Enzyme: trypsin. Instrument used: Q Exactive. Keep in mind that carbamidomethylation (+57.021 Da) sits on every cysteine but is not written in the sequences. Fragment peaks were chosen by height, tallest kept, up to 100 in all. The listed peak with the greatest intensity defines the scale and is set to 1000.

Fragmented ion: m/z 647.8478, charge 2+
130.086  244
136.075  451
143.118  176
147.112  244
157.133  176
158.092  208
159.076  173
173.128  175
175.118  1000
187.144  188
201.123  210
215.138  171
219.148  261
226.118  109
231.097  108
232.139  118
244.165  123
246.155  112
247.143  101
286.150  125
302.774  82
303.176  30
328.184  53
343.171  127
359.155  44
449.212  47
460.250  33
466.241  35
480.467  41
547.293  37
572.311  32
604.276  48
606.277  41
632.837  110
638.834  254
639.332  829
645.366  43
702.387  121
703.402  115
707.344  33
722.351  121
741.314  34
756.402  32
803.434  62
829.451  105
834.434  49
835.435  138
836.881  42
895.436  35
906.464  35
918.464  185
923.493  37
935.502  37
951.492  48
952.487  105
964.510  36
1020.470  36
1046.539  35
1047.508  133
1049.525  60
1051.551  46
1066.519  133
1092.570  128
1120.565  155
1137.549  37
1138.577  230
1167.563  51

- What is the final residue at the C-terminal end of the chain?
  Arginine (R).

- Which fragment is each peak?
  136.075 → Imm-Y
158.092 → y1-NH3
173.128 → internal SI-CO
175.118 → y1
201.123 → internal SI
246.155 → y2
286.150 → y3-NH3
303.176 → y3
449.212 → y4-NH3
466.241 → y4
572.311 → b5
638.834 → prec-H2O 2+
639.332 → prec-NH3 2+
829.451 → b8
906.464 → y9-NH3
923.493 → y9
1049.525 → b10
1051.551 → y10
1092.570 → a11
1120.565 → b11
1138.577 → y11

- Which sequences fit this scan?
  {"RSQSILGSYGAR": 0.99}